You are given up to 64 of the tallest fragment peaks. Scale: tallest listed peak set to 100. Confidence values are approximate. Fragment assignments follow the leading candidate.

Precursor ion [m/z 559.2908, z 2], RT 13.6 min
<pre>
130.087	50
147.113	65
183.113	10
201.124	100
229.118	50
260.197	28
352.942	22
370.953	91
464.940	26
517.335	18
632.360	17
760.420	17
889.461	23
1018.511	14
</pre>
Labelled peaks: [(147.113, "y1"), (260.197, "y2"), (517.335, "y4"), (632.360, "y5"), (760.420, "y6"), (889.461, "y7"), (1018.511, "y8"), (229.118, "b2"), (130.087, "y1-NH3"), (201.124, "a2")]
Proposed peptides:
- VEEQDKEIK: confident
PTMs: none
Molecular formula: C47H80N12O19
Calculated mass: 1116.5663 Da
Matched intensity: 72%
Bond coverage: 7 of 8
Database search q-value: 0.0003
Source protein: Collagen alpha-1(XIV) chain (COL14A1, A0A9L0RD15)
Species: Equus caballus
Stretches of unproven order: K6-E7

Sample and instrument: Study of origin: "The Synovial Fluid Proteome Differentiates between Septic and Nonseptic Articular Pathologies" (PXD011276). The specimen is from Equus caballus. Protease: trypsin. MS/MS acquired on Q Exactive.